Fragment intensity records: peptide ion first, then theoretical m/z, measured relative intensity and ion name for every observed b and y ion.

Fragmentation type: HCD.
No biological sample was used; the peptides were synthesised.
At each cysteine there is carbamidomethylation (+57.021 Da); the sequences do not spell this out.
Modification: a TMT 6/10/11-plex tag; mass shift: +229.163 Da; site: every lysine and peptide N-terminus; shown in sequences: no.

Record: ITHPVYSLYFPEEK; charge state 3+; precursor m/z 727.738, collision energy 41
291.18	21	b3 2+
339.71	11	b4 2+
343.25	26	b1
366.21	8	y4 2+
376.28	48	y1
389.24	39	b5 2+
444.30	30	b2
470.78	14	b6 2+
514.29	13	b7 2+
521.28	2	y6 2+
581.36	100	b3
634.36	23	y3
731.41	61	y4
777.48	6	b5
878.48	12	y5
940.55	3	b6
1041.55	4	y6
1154.63	2	y7
1241.66	2	y8

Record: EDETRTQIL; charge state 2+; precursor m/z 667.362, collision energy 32
132.10	13	y1
245.19	21	y2
359.21	28	b1
430.72	33	b5 2+
474.24	77	b2
481.24	47	b6 2+
545.27	76	b7 2+
601.81	100	b8 2+
603.28	73	b3
630.39	40	y5
704.33	49	b4
731.44	64	y6
860.48	44	y7
975.51	14	y8

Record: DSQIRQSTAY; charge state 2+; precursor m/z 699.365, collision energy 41
182.08	22	y1
253.12	11	y2
345.20	34	b1
354.17	2	y3
415.24	23	b5 2+
432.23	17	b2
479.27	3	b6 2+
522.79	5	b7 2+
560.29	100	b3
573.31	11	b8 2+
608.83	9	b9 2+
673.37	46	b4
725.36	7	y6
829.47	6	b5
838.44	8	y7
966.50	5	y8
1053.53	68	y9

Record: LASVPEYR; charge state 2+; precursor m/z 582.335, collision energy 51
175.12	87	y1
338.18	71	y2
343.25	53	b1
414.29	71	b2
467.22	2	y3
501.32	100	b3
564.28	16	y4
600.39	19	b4
663.35	2	y5
750.38	2	y6
821.42	4	y7
826.49	1	b6

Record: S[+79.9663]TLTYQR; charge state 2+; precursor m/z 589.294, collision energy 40
175.12	100	y1
303.18	15	y2
397.17	17	b1
466.24	18	y3
498.22	3	b2
567.29	39	y4
611.30	12	b3
680.37	19	y5
712.35	3	b4
781.42	32	y6

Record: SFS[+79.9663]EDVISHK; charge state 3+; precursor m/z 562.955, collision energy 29
257.17	57	y2 2+
300.69	83	y3 2+
317.20	3	b1
357.23	40	y4 2+
376.28	75	y1
406.76	46	y5 2+
464.27	12	b2
513.33	58	y2
528.80	11	y7 2+
600.37	100	y3
713.45	14	y4
875.34	27	b5
974.41	31	b6
1087.49	4	b7

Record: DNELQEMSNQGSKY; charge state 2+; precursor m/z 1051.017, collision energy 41
345.20	60	b1
459.24	39	b2
539.34	20	y2
588.28	100	b3
626.37	14	y3
683.39	27	y4
701.37	44	b4
811.45	11	y5
829.43	38	b5
925.49	7	y6
958.47	33	b6
1012.53	12	y7
1089.51	10	b7
1143.57	6	y8
1176.54	3	b8
1272.61	4	y9
1290.58	3	b9

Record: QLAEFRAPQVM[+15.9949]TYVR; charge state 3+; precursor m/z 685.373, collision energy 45
120.08	39	immonium F
175.12	79	y1
274.19	7	y2
358.23	62	b1
437.25	37	y3
471.31	44	b2
487.78	16	b6 2+
523.30	8	b7 2+
538.30	12	y4
542.35	44	b3
571.83	3	b8 2+
635.86	26	b9 2+
671.39	100	b4
685.39	12	b10 2+
692.36	3	y11 2+
784.40	2	y6
818.46	15	b5
940.50	2	b14 2+
1270.71	2	b9
1369.78	2	b10